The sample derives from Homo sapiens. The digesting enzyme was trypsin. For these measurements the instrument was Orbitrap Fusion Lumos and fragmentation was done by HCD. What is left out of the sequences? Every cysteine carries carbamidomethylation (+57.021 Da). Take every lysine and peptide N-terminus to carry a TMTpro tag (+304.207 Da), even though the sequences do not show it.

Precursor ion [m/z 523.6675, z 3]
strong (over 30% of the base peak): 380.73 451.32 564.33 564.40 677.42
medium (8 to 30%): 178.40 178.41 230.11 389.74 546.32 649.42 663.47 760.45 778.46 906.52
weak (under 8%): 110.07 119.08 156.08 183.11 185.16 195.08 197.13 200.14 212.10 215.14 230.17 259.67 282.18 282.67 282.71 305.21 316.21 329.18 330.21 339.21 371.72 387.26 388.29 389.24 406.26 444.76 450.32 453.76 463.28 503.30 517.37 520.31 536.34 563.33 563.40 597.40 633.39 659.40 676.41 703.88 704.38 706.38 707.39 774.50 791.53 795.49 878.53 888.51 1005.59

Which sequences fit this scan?
TGTITQVIK
Conf.: 99%

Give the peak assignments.
564.40: y2+
451.32: y1+
564.33: b3+
677.42: b4+
906.52: b6+
663.47: y3+
230.11: TQ internal
778.46: b5+
760.45: b5-H2O+
546.32: b3-H2O+
649.42: a4+
888.51: b6-H2O+
659.40: b4-H2O+
463.28: b2+
774.50: y4-NH3+
212.10: TQ-H2O internal
536.34: a3+
406.26: b1+
197.13: TI-H2O internal
305.21: intact tag
1005.59: b7+
791.53: y4+
282.71: y2++
878.53: a6+
329.18: TQV internal
215.14: TI internal